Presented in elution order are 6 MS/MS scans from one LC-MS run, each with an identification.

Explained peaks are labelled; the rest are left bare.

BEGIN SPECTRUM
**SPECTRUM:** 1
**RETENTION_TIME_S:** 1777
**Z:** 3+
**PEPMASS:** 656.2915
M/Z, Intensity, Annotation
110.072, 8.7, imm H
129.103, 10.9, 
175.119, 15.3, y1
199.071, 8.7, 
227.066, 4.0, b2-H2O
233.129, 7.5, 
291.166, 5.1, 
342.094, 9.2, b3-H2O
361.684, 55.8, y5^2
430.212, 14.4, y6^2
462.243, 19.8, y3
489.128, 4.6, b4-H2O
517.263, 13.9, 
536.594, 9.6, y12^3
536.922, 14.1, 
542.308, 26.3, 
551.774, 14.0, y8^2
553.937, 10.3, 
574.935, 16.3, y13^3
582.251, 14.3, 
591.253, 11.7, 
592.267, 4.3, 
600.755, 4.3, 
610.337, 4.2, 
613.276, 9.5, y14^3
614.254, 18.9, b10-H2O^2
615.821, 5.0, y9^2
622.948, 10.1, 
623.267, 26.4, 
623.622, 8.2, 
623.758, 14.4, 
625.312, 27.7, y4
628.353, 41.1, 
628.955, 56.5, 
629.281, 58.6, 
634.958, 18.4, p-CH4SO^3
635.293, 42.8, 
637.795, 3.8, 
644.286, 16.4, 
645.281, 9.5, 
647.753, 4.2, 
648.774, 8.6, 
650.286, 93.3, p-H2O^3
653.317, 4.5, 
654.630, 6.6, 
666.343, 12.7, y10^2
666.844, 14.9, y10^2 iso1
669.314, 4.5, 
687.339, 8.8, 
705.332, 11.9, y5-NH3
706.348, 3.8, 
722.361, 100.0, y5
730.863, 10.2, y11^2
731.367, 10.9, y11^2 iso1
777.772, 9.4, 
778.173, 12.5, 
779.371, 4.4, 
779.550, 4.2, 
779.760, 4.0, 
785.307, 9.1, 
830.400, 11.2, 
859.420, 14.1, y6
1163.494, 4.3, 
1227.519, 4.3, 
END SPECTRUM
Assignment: EDDM(+15.99)ETKKDHPYTWR, near certain
Calculated monoisotopic mass: 1965.8527 Da; Source protein: Protein phosphatase methylesterase 1 (PPME1, Q9Y570)

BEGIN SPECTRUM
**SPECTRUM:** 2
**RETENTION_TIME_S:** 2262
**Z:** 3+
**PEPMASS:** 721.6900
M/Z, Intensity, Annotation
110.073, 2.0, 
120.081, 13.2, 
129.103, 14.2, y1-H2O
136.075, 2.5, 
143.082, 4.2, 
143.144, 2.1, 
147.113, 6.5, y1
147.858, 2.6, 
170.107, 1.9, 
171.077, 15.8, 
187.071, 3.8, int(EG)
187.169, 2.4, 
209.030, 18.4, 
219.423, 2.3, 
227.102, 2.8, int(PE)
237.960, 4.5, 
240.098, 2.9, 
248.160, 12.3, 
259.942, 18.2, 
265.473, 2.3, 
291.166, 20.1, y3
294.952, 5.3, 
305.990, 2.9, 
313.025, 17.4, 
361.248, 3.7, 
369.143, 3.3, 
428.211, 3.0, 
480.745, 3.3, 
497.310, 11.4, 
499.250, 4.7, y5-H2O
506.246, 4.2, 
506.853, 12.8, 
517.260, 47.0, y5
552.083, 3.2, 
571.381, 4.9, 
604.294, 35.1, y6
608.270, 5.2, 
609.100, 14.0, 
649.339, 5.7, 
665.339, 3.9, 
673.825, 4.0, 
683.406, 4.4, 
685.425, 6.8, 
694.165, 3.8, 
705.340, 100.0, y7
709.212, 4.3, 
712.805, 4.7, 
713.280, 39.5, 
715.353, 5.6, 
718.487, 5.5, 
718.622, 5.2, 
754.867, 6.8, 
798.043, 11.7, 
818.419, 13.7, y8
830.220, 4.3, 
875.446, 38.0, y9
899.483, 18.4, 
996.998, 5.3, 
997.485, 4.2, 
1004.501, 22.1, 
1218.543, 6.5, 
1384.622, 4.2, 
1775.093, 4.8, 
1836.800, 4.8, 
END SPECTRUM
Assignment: (+42.01)-VSMVGQVKQC(+57.02)EGITSPEGSK, very likely
Calculated monoisotopic mass: 2162.0348 Da; Source protein: Protein phosphatase methylesterase 1 (PPME1, Q9Y570)

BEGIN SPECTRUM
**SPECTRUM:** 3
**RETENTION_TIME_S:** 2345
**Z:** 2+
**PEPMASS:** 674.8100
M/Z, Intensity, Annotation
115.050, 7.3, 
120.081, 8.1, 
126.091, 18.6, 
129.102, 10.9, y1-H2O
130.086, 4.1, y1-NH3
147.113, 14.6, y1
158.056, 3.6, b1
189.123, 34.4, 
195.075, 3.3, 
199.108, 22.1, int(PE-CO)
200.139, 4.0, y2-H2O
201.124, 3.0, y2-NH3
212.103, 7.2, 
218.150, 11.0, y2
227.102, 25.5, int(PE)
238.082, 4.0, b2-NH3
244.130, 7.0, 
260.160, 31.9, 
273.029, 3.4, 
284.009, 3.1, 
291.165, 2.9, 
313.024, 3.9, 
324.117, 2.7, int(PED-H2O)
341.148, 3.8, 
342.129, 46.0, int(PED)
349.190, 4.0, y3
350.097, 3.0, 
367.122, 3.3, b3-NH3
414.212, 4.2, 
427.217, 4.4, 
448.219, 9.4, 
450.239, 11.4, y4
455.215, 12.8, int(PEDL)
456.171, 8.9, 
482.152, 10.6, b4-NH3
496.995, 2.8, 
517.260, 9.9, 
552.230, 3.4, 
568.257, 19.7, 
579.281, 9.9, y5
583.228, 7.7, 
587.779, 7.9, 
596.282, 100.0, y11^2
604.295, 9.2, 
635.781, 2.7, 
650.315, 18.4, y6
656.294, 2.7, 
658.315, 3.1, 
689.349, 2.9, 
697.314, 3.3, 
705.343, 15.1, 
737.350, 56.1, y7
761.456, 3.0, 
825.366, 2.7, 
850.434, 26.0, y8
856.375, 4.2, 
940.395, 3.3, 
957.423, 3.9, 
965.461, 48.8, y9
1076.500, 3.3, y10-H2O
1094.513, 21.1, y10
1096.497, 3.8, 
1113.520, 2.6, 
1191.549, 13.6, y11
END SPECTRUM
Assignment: (+43.01)-NPEDLSAETMAK, very likely
Calculated monoisotopic mass: 1347.5976 Da; Source protein: Protein phosphatase methylesterase 1 (PPME1, Q9Y570)

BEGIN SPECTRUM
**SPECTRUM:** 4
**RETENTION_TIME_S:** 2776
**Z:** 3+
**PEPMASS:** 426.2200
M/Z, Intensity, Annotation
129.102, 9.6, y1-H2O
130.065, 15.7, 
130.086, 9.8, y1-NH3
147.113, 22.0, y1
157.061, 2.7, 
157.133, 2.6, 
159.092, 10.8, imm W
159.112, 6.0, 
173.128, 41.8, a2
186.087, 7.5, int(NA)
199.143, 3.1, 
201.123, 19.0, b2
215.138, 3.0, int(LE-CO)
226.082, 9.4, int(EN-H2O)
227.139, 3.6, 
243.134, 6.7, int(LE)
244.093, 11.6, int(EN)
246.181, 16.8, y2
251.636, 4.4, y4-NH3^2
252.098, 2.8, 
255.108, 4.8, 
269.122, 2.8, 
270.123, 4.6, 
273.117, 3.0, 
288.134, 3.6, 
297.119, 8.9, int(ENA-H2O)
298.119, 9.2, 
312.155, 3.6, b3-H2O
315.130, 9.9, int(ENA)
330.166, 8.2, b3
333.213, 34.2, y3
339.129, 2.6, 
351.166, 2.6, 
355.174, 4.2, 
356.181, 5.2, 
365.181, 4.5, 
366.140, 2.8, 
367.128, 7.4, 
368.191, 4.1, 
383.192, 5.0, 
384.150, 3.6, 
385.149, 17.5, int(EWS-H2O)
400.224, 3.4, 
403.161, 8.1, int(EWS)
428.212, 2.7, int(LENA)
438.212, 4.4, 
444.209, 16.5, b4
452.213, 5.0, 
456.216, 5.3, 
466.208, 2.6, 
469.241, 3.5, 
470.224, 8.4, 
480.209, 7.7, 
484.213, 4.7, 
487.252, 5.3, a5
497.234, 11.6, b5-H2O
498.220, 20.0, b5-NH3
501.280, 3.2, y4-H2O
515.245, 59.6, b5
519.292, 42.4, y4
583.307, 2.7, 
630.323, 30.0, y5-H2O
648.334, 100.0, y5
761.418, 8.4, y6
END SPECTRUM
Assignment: SLENAIEWSVK selected as M+1, very likely
Calculated monoisotopic mass: 1274.6507 Da; Source protein: Protein phosphatase methylesterase 1 (PPME1, Q9Y570)

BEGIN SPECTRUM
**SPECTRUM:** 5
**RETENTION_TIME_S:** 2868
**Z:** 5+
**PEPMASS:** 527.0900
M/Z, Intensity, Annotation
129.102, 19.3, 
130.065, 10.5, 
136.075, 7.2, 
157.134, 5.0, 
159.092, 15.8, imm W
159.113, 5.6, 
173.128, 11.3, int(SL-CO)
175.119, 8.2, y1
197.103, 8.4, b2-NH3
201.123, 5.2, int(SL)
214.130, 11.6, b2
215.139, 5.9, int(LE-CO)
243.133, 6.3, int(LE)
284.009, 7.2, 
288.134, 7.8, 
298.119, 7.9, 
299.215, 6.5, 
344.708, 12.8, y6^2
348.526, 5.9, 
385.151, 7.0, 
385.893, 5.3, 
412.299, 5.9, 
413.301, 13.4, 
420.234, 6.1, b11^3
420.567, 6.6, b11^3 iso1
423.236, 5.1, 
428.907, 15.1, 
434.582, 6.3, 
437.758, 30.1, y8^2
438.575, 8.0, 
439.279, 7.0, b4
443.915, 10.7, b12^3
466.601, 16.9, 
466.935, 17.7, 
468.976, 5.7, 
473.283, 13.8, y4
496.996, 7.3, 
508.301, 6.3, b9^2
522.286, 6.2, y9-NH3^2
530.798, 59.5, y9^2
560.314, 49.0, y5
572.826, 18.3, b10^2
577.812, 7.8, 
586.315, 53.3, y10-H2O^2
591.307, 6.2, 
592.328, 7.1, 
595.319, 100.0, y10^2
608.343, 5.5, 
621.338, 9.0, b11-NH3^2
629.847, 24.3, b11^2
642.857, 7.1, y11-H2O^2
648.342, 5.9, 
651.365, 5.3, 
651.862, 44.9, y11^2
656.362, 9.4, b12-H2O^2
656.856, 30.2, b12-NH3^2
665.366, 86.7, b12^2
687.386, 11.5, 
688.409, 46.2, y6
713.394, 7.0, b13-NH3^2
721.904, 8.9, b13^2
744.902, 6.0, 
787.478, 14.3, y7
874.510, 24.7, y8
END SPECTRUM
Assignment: GRPKTFKSLENAIEWSVKSGQIR, very likely
Calculated monoisotopic mass: 2630.4293 Da; Source protein: Protein phosphatase methylesterase 1 (PPME1, Q9Y570)

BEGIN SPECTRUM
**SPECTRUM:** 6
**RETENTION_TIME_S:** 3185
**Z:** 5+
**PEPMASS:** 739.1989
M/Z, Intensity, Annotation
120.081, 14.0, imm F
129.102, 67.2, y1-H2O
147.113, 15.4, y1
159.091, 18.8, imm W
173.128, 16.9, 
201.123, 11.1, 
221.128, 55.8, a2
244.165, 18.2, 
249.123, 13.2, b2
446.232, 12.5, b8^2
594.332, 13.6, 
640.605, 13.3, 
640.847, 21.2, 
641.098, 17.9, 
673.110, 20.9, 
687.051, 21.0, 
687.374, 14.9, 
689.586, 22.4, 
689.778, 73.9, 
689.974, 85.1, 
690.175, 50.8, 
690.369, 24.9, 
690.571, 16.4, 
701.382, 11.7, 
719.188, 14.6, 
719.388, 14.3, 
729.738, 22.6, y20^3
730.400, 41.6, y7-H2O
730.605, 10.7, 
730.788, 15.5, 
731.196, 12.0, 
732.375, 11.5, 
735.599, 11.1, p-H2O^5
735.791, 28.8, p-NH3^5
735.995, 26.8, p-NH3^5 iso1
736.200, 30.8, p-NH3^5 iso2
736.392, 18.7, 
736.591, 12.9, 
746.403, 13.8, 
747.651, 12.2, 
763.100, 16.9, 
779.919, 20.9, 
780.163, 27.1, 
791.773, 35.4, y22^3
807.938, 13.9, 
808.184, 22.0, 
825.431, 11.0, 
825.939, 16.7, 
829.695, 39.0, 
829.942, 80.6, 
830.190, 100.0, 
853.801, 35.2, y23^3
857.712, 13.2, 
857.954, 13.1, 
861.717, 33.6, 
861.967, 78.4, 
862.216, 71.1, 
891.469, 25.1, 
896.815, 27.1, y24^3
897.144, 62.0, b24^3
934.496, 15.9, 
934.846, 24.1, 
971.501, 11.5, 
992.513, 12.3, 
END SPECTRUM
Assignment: TFKSLENAIEWSVKSGQIRNLESARVSMVGQVK, very likely
Calculated monoisotopic mass: 3690.9516 Da; Source protein: Protein phosphatase methylesterase 1 (PPME1, Q9Y570)

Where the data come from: This sample is of Homo sapiens origin. Enzyme used for proteolysis: trypsin. Which fragmentation method? HCD.